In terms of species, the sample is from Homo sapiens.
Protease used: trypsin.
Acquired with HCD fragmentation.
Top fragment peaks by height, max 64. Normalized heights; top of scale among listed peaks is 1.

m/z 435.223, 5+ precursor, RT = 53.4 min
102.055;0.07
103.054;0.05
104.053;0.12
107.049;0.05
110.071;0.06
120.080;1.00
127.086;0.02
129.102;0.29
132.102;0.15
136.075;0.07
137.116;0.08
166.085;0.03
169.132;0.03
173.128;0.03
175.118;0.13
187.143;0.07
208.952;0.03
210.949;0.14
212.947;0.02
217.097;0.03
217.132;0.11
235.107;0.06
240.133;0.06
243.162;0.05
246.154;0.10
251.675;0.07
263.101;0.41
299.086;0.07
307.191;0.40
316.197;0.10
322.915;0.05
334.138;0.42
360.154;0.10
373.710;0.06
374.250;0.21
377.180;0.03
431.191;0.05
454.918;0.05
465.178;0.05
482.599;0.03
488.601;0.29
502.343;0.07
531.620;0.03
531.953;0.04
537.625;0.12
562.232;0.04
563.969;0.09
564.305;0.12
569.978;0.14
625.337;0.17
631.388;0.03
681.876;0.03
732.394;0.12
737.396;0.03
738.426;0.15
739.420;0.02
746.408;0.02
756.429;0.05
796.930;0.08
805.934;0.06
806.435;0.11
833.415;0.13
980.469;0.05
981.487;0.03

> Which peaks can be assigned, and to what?
175.118 y1, 246.154 y2, 374.250 y3, 502.343 y4, 251.675 y4^2, 631.388 y5, 316.197 y5^2, 746.408 y6, 373.710 y6^2, 625.337 y10^2, 681.876 y11^2, 454.918 y11^3, 732.394 y12^2, 488.601 y12^3, 805.934 y13^2, 537.625 y13^3, 569.978 y14^3, 263.101 b2, 334.138 b3, 465.178 b4, 562.232 b5, 243.162 y4-17^2, 307.191 y5-18^2, 796.930 y13-18^2, 235.107 a2, 102.055 imm(E), 104.053 imm(M), 120.080 imm(F), 806.435 y13^2 M+1

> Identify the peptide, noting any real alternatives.
FDAMPFTLRAFEDEKKAR
Est. probability: 99%
Other contenders: none in contention

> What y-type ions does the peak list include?
y1, y2, y3, y4, y5, y6, y10, y11, y12, y13 and y14.